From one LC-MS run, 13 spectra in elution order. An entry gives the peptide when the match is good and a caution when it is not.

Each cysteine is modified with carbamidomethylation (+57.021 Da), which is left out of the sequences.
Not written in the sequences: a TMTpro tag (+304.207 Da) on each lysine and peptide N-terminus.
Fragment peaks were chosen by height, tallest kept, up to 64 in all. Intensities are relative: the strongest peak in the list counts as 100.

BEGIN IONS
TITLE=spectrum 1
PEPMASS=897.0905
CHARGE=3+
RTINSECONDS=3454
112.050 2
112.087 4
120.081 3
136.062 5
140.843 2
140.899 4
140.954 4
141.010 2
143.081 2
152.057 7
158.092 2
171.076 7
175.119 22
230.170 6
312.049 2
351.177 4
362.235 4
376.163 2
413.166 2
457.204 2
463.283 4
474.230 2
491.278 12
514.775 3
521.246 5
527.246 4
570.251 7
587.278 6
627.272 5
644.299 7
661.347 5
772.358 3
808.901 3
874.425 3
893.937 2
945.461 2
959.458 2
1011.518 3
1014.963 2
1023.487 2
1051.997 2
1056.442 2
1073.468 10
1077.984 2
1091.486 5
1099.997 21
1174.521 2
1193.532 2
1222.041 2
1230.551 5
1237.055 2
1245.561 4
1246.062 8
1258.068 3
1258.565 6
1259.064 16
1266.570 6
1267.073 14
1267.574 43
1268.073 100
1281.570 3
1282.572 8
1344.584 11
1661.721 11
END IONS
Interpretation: GEP(+15.99)GPGGRP(+15.99)GFP(+15.99)GTP(+15.99)GMQGP(+15.99)P(+15.99)GER (70%)
Peak identities: imm(R-NH3) 112.087; imm(F) 120.081; y1-NH3 158.092; y1 175.119; b1 362.235; internal P(+15.99)P(+15.99)GE 413.166; y4-NH3 457.204; a2 463.283; y4 474.230; b2 491.278; b8 2+ 514.775; y5-NH3 570.251; y5 587.278; y6-NH3 627.272; y6 644.299; b4 661.347; y7 772.358; b14 2+ 808.901; b16 2+ 893.937; b17 2+ 959.458; b8-NH3 1011.518; y20 2+ 1014.963; b18 2+ 1023.487; b19 2+ 1051.997; y10-NH3 1056.442; y10 1073.468; y22-NH3 2+ 1091.486; y22 2+ 1099.997; y11 1174.521; b23 2+ 1258.068; b23 2+ isotope 1258.565; b23 2+ 2nd isotope 1259.064; y13 1344.584; y16 1661.721

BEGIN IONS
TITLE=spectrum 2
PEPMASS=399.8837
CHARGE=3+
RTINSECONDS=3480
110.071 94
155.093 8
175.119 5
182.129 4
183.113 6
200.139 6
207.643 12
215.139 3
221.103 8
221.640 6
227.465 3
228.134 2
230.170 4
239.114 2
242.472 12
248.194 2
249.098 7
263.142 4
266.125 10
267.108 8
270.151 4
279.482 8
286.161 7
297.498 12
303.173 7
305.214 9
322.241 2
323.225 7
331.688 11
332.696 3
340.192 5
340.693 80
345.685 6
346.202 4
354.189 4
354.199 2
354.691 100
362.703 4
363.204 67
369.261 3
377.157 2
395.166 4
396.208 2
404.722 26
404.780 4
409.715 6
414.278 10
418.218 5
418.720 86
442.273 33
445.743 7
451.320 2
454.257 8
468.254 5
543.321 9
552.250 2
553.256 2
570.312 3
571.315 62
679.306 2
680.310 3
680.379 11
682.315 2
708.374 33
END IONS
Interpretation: HEHQVML (70%)
Peak identities: imm(H) 110.071; internal QV-CO 200.139; b1 2+ 221.640; internal QV 228.134; internal EH-CO 239.114; internal EH-H2O 249.098; y2 263.142; internal HQ 266.125; internal EH 267.108; b2 2+ 286.161; whole tag 305.214; b3-H2O 2+ 345.685; b3 2+ 354.691; internal EHQ-H2O 377.157; internal EHQ 395.166; b4-H2O 2+ 409.715; a1 414.278; b4 2+ 418.720; b1 442.273; b5 2+ 468.254; a2 543.321; b2 571.315; a3 680.379; b3 708.374

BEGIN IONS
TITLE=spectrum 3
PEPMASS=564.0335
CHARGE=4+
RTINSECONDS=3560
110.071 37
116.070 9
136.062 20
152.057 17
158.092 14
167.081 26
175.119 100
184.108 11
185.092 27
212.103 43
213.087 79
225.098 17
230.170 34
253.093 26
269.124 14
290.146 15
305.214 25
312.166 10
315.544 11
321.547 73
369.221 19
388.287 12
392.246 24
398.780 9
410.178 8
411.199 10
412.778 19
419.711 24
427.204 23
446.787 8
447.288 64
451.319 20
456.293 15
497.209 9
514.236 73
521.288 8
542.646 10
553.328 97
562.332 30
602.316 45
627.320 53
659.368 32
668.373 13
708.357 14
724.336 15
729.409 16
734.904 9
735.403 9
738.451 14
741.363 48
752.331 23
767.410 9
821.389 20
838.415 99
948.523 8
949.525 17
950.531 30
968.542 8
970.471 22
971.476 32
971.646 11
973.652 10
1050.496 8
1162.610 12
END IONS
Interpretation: SKS(+79.97)PDPDPNLSHDR (95%)
Peak identities: imm(H) 110.071; y1-NH3 158.092; y1 175.119; internal PN-CO 184.108; internal PD-CO 185.092; internal PN 212.103; internal PD 213.087; internal SH 225.098; internal HD 253.093; y2 290.146; whole tag 305.214; b1 392.246; y3-NH3 410.178; y7-NH3 2+ 411.199; b2 2+ 412.778; y7 2+ 419.711; y3 427.204; b3-H3PO4 2+ 447.288; y4-NH3 497.209; y4 514.236; b5-H3PO4 2+ 553.328; b5 2+ 602.316; y5 627.320; b7-H3PO4 2+ 659.368; b7 2+ 708.357; y6-NH3 724.336; y6 741.363; y7-NH3 821.389; y7 838.415; y9 1050.496

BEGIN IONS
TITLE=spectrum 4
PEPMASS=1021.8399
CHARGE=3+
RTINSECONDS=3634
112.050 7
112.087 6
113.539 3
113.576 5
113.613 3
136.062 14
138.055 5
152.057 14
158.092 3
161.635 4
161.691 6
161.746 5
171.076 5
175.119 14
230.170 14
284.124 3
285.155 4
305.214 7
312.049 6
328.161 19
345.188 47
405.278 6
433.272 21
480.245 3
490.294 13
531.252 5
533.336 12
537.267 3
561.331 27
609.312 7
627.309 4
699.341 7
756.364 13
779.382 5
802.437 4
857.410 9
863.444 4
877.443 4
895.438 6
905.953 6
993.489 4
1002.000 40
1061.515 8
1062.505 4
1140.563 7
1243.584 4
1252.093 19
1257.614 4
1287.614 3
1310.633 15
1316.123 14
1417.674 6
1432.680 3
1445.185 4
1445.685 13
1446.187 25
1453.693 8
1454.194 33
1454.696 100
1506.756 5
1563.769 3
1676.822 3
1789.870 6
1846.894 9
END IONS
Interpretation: QGAP(+15.99)GASGDRGP(+15.99)P(+15.99)GPVGP(+15.99)P(+15.99)GLTGPAGEP(+15.99)GR (70%)
Peak identities: imm(R-NH3) 112.087; y1-NH3 158.092; internal P(+15.99)G 171.076; y1 175.119; internal GP(+15.99)P(+15.99) 284.124; whole tag 305.214; y3-NH3 328.161; y3 345.188; a1 405.278; b1 433.272; internal P(+15.99)P(+15.99)GPV 480.245; b2 490.294; y5 531.252; a3 533.336; internal P(+15.99)P(+15.99)GPVG 537.267; b3 561.331; b10 2+ 609.312; y13 2+ 627.309; y7 699.341; y8 756.364; b14 2+ 779.382; b6 802.437; y9 857.410; b16 2+ 877.443; y19 2+ 895.438; b17 2+ 905.953; y21-NH3 2+ 993.489; y21 2+ 1002.000; b9 1061.515; y12 1140.563; y27-NH3 2+ 1243.584; y27 2+ 1252.093; b11-NH3 1257.614; y28 2+ 1287.614; y14 1310.633; y29 2+ 1316.123; y16 1506.756; y17 1563.769; y18 1676.822; y19 1789.870; y20 1846.894

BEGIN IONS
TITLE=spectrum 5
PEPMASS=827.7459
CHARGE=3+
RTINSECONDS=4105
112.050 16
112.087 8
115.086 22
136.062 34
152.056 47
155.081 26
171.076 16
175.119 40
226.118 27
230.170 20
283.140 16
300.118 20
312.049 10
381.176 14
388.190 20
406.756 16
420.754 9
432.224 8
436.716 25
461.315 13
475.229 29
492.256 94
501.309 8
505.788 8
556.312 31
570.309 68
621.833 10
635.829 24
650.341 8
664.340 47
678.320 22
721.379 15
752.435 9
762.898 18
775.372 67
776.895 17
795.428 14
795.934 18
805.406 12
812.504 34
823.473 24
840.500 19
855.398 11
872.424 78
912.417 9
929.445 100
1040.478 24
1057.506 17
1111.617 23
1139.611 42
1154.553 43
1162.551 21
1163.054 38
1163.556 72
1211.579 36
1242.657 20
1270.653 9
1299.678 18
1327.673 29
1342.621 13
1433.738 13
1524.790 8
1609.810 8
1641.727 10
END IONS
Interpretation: RGPPGAP(+15.99)GEMGPQGPPGEP(+15.99)GFR (75%)
Peak identities: imm(R-NH3) 112.087; internal GP 155.081; internal P(+15.99)G 171.076; y1 175.119; internal PQ 226.118; internal GPQ 283.140; internal P(+15.99)GE 300.118; internal PPGE 381.176; y7 2+ 388.190; b6 2+ 420.754; y8 2+ 436.716; b1 461.315; y4-NH3 475.229; y4 492.256; b2-NH3 501.309; b8 2+ 505.788; b9 2+ 570.309; b10 2+ 635.829; b11 2+ 664.340; y6 678.320; b5-NH3 752.435; y7 775.372; b13 2+ 776.895; b14 2+ 805.406; a6 812.504; b6-NH3 823.473; b6 840.500; y8-NH3 855.398; y8 872.424; y9-NH3 912.417; y9 929.445; y10-NH3 1040.478; y10 1057.506; a9 1111.617; b9 1139.611; y11 1154.553; y12 1211.579; a10 1242.657; b10 1270.653; a11 1299.678; b11 1327.673; y13 1342.621; b14 1609.810; y16 1641.727

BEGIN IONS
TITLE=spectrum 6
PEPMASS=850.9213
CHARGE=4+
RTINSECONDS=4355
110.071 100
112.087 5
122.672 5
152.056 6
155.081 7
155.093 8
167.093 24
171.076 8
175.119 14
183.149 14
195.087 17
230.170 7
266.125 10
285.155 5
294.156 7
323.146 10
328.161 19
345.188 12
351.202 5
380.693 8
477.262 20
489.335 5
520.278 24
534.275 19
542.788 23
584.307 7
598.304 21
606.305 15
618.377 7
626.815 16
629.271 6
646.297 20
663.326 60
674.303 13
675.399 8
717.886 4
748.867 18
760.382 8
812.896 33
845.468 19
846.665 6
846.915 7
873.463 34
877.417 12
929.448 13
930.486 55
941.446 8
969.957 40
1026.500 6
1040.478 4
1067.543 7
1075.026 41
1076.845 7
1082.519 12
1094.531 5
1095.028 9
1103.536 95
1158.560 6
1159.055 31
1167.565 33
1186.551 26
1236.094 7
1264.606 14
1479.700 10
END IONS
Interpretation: GDEGPIGHQGPIGQEGAPGRP(+15.99)GSP(+15.99)GLP(+15.99)GMP(+15.99)GR (65%) / GDEGPIGHQGPIGQEGAPGRP(+15.99)GSP(+15.99)GLPGM(+15.99)P(+15.99)GR (5%)
These differ only in where the modification sits.
Peak identities (top candidate): imm(H) 110.071; imm(R-NH3) 112.087; internal GP 155.081; internal GH-CO 167.093; internal P(+15.99)G 171.076; y1 175.119; internal GH 195.087; internal HQ 266.125; internal GHQ 323.146; y3-NH3 328.161; y3 345.188; b2 477.262; b8 2+ 534.275; b9 2+ 598.304; b3 606.305; b10 2+ 626.815; y6-NH3 629.271; y6 646.297; b4 663.326; y15 2+ 748.867; b5 760.382; y17 2+ 812.896; a6 845.468; p-NH3 4+ 846.665; p-NH3 4+ isotope 846.915; b6 873.463; y18 2+ 877.417; y9 929.448; b7 930.486; y19 2+ 941.446; y20 2+ 969.957; y21 2+ 1026.500; b8 1067.543; y22 2+ 1075.026; y23-H2O 2+ 1094.531; y23-NH3 2+ 1095.028; y23 2+ 1103.536; y24-H2O 2+ 1158.560; y24-NH3 2+ 1159.055; y24 2+ 1167.565; y12 1186.551; y25 2+ 1236.094; y26 2+ 1264.606; y15-NH3 1479.700

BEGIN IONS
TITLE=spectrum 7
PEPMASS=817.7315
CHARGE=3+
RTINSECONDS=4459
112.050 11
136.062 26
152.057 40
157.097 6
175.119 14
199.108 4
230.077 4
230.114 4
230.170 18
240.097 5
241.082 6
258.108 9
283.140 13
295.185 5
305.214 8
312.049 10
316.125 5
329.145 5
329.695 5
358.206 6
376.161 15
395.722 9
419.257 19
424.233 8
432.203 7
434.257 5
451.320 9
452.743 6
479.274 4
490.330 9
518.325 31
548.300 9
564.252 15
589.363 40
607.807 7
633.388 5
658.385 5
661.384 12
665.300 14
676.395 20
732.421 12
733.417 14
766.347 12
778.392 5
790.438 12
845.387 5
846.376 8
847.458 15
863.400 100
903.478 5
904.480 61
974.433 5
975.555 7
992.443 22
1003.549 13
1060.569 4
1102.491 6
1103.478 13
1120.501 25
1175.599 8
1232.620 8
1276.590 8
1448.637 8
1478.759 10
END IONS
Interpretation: NVASGGGGVGDGVQEPTTGNW(+31.99)R (90%)
Peak identities: internal GV 157.097; y1 175.119; internal PT 199.108; internal GDG 230.077; internal QE-CO 230.114; internal QE-H2O 240.097; internal QE 258.108; whole tag 305.214; internal GVGD 329.145; y2-NH3 376.161; b1 419.257; y7 2+ 432.203; a2 490.330; b2 518.325; y4 564.252; b3 589.363; b4-H2O 658.385; y5 665.300; b4 676.395; b5 733.417; y6 766.347; b6 790.438; y7-H2O 845.387; y7-NH3 846.376; b7 847.458; y7 863.400; b8 904.480; y8-H2O 974.433; a9 975.555; y8 992.443; b9 1003.549; b10 1060.569; y9-H2O 1102.491; y9-NH3 1103.478; y9 1120.501; b11 1175.599; b12 1232.620; y11 1276.590; y13 1448.637

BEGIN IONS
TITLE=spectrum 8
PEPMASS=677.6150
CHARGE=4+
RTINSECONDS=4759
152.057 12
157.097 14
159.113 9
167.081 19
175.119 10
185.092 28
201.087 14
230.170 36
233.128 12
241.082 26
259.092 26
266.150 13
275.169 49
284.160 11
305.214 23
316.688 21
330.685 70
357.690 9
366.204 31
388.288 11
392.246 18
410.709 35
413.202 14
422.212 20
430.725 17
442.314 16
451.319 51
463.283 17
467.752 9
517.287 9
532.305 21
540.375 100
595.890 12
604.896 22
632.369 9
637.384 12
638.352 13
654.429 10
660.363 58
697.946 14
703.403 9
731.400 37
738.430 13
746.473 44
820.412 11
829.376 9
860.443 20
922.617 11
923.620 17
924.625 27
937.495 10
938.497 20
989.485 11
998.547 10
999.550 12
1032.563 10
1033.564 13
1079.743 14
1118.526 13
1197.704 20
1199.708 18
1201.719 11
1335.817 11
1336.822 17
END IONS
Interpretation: SAS(+79.97)QAEEEPSVEPVKK (99%)
Peak identities: internal PSV-H2O 266.150; internal PSV 284.160; whole tag 305.214; b1 392.246; internal EPSV 413.202; y2 2+ 442.314; y1 451.319; b2 463.283; b3-H3PO4 532.305; y4 2+ 540.375; y5-H2O 2+ 595.890; y5 2+ 604.896; y6 2+ 654.429; b4-H3PO4 660.363; y7 2+ 697.946; b5-H3PO4 731.400; y8 2+ 746.473; b5 829.376; b6-H3PO4 860.443; b7-H3PO4 989.485; y4 1079.743; b8-H3PO4 1118.526

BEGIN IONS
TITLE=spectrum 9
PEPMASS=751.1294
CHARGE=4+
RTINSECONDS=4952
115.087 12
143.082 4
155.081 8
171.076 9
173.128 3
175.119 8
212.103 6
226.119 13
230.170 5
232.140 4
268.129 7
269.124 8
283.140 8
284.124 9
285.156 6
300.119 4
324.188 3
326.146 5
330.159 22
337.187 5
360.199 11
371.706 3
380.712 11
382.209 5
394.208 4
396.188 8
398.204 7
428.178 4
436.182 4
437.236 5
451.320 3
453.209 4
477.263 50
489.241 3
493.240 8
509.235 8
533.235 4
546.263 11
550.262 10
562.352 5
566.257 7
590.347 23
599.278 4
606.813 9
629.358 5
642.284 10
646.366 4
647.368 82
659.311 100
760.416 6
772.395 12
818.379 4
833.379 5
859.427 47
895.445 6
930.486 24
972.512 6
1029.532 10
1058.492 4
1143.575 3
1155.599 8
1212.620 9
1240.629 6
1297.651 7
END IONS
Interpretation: GDIGP(+15.99)P(+15.99)GPQGPP(+15.99)GPQGPNGLSIP(+15.99)GEQGR (65%)
Peak identities: internal GP(+15.99)-CO 143.082; internal GP 155.081; internal GP(+15.99) 171.076; y1 175.119; internal PN 212.103; internal PQ 226.119; y2 232.140; internal P(+15.99)GP 268.129; internal GPN 269.124; internal GPQ 283.140; internal GP(+15.99)P(+15.99) 284.124; internal NGL 285.156; internal P(+15.99)GE 300.119; internal GPNG 326.146; y6 2+ 330.159; y3 360.199; internal PNGL 382.209; internal P(+15.99)GPQ 396.188; internal P(+15.99)GEQ 428.178; internal P(+15.99)GPQG 453.209; b2 477.263; y4 489.241; internal PQGPP(+15.99) 493.240; internal P(+15.99)P(+15.99)GPQ 509.235; y5 546.263; internal P(+15.99)GPQGP 550.262; a3 562.352; internal P(+15.99)P(+15.99)GPQG 566.257; b3 590.347; b4-H2O 629.358; y6-NH3 642.284; b4 647.368; y6 659.311; b5 760.416; y7 772.395; y8 859.427; y18 2+ 895.445; b7 930.486; y9 972.512; y10 1029.532; y11 1143.575; b9 1155.599; b10 1212.620; y12 1240.629; y13 1297.651

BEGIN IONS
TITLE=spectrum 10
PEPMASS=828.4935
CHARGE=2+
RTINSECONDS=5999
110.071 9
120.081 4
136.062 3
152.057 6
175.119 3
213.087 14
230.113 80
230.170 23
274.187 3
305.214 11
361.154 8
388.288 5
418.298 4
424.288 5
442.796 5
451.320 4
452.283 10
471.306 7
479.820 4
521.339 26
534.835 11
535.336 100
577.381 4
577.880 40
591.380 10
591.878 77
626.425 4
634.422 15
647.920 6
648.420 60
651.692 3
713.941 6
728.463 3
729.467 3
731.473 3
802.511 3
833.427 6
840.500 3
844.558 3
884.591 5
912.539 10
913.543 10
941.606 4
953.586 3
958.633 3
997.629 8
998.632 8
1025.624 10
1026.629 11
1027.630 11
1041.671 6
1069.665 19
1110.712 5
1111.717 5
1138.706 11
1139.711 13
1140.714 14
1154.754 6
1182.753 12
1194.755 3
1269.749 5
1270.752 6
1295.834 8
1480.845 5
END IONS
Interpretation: FKGQILMPN (99%)
Peak identities: imm(F) 120.081; y2-NH3 213.087; y2 230.113; whole tag 305.214; y3 361.154; a1 424.288; b1 452.283; b4 2+ 535.336; b5 2+ 591.878; b6 2+ 648.420; b7 2+ 713.941; internal KGQI 731.473; b2 884.591; b3 941.606; a4 1041.671; b4 1069.665; a5 1154.754; b5 1182.753; b6 1295.834

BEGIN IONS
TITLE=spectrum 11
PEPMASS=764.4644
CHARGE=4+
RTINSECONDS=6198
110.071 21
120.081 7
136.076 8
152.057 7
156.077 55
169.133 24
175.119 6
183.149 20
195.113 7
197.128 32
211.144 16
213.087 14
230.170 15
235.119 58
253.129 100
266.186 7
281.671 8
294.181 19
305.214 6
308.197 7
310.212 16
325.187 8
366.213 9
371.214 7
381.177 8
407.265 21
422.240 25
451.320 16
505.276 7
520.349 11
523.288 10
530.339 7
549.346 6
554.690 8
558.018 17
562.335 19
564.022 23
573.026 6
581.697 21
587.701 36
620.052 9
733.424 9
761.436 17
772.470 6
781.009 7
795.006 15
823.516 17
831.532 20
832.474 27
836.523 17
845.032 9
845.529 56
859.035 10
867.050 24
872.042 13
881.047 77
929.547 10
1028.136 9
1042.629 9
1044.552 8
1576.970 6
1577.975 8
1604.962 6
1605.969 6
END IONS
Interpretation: SKRPIPISTTAPPVQTPLPVIPH (90%)
Peak identities: imm(H) 110.071; y1 156.077; internal PV-CO 169.133; internal PI-CO 183.149; internal PP 195.113; internal PV 197.128; internal PI 211.144; y2-H2O 235.119; y2 253.129; y5 2+ 281.671; internal PPV 294.181; whole tag 305.214; internal PIP 308.197; internal LPV 310.212; internal PVQ 325.187; y3 366.213; internal PLPV 407.265; internal PPVQ 422.240; internal PLPVI 520.349; internal PPVQT 523.288; b9 3+ 530.339; y5 562.335; b10 3+ 564.022; b11 3+ 587.701; b12 3+ 620.052; y7 772.470; b9 2+ 795.006; b10-H2O 2+ 836.523; b10 2+ 845.529; b11-H2O 2+ 872.042; b11 2+ 881.047

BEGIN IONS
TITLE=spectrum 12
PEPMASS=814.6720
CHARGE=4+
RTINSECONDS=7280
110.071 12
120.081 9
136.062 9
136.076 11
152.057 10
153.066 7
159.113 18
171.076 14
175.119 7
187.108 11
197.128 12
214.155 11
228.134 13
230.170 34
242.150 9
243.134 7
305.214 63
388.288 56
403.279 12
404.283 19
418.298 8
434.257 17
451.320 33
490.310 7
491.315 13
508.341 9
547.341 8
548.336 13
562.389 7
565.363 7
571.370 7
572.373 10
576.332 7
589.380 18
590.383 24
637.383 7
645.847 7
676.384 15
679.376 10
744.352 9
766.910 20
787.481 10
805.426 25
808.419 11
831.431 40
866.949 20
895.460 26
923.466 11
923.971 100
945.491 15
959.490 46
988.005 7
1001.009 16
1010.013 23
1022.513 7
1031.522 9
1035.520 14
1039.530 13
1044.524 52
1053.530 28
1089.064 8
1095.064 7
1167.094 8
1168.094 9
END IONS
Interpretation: ELEEISERLEEASGATSAQIEMN(-17.03)K (65%)
Peak identities: whole tag 305.214; b1 434.257; y1 451.320; b2 547.341; y2 548.336; b8 2+ 645.847; b3 676.384; y3 679.376; b10 2+ 766.910; b4 805.426; y4 808.419; b11 2+ 831.431; b12 2+ 866.949

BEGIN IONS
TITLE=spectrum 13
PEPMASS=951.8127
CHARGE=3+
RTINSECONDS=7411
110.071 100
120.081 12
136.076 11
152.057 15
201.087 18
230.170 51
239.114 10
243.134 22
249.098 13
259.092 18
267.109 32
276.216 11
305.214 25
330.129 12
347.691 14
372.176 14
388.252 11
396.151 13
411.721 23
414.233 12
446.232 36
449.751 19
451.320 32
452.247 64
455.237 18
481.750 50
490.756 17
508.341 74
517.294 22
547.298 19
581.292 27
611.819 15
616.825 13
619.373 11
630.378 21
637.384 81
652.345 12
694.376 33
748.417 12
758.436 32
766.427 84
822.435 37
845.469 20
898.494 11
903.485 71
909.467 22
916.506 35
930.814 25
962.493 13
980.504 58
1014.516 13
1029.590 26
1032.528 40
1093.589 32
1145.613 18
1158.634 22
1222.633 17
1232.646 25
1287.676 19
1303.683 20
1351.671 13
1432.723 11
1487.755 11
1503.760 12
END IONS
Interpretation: CELQAALEEAEASLEHEEGK selected as M+2 (45%) / CEIQAALEEAEASLEHEEGK selected as M+2 (45%) / CELQ(+0.98)AALEEAEASLEHEEGK selected as M+1 (5%)
Peak identities (top candidate): imm(H) 110.071; internal EA 201.087; internal EH-CO 239.114; internal EL 243.134; internal EH-H2O 249.098; internal EE 259.092; internal EH 267.109; whole tag 305.214; internal EEA 330.129; internal LEE 372.176; internal EHE 396.151; y1 451.320; y5 2+ 452.247; y2 508.341; y8 2+ 616.825; y3-H2O 619.373; y3 637.384; y9 2+ 652.345; y4-H2O 748.417; y4 766.427; y5 903.485; y6-H2O 1014.516; y6 1032.528; y7 1145.613; y8 1232.646; y9 1303.683; y10 1432.723; y11 1503.760

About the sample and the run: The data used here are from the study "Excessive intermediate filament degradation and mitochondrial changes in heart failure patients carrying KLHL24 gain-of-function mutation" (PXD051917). Origin (species): Homo sapiens. The proteins had been digested by trypsin. Instrument and fragmentation method: Orbitrap Exploris 480, HCD.